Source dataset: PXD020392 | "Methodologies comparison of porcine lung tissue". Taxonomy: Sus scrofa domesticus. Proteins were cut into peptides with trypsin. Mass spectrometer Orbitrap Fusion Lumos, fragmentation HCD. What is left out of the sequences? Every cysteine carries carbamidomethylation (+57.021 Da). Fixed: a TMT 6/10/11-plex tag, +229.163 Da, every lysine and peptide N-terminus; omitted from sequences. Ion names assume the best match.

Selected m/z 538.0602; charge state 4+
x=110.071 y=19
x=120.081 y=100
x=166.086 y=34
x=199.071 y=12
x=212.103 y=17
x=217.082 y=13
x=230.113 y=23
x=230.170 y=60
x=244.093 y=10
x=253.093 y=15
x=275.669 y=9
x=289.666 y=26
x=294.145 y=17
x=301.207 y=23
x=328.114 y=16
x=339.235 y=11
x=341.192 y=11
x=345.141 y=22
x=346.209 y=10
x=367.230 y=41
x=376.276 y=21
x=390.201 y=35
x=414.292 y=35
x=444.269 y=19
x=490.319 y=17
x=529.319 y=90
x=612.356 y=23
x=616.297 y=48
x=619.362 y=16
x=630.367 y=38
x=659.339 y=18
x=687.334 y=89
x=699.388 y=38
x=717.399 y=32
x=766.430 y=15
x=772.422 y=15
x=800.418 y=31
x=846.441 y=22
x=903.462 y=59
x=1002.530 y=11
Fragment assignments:
376.276: y1 +K
490.319: y2 +N
619.362: y3 +E
766.430: y4 +F
367.230: b1 +H
289.666: b3(2+) +PN
346.209: b4(2+) +I
444.269: b6-H2O(2+)
339.235: a1
390.201: IFE internal
110.071: immonium H
120.081: immonium F
230.170: intact tag
Call: HPNIITLHDIFENK (prob. 0.99)
Modified residues: only the fixed ones | Formula: C93[13C]8H159N23[15N]2O26 | Calculated mass: 2148.2097 Da | Error: +0.9 ppm | Cleavages seen: 7 of 13